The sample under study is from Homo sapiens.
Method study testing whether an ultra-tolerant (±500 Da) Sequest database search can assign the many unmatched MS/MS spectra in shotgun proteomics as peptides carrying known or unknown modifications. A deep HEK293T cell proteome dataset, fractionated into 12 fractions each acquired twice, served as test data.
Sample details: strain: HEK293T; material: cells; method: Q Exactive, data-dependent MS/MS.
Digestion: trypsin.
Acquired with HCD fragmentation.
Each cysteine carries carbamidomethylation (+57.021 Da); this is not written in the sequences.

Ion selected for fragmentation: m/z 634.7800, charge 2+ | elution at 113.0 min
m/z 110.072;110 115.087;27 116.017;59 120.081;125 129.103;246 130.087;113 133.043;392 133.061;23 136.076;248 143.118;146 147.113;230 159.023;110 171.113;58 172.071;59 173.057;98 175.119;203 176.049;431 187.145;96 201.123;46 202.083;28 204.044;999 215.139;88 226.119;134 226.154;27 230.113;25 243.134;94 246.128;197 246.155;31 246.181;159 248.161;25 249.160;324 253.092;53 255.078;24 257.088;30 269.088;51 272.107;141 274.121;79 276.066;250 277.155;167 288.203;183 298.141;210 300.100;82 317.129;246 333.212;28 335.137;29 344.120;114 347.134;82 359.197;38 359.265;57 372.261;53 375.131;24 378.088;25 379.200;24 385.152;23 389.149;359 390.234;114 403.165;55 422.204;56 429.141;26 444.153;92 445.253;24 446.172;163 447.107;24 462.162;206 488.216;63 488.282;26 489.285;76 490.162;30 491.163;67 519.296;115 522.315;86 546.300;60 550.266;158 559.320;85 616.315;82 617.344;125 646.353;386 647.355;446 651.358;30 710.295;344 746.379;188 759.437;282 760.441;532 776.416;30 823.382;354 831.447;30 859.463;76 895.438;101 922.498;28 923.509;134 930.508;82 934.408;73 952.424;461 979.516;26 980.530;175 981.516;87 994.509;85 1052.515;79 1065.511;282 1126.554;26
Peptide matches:
* (carb)-CIELCCGSVK, 0.90
PTMs: carbamylation on the N-terminus | Formula: C49H85N15O18S3 | Calculated monoisotopic mass: 1267.5359 Da | Explained intensity: 37% | Backbone bonds with an ion: 9 of 9 | Order not shown by the fragments: none
Matched peaks:
* 129.103 = y_1-H2O
* 130.087 = y_1-NH3
* 133.043 = C(cam) immonium
* 147.113 = y_1
* 176.049 = a_1
* 204.044 = b_1
* 246.181 = y_2
* 317.129 = b_2
* 333.212 = y_3
* 347.134 = y_6-NH3++
* 378.088 = int CCG
* 385.152 = int ELC-H2O
* 390.234 = y_4
* 403.165 = int ELC
* 446.172 = b_3
* 550.266 = y_5
* 710.295 = y_6
* 823.382 = y_7
* 934.408 = y_8-H2O
* 952.424 = y_8
* 1065.511 = y_9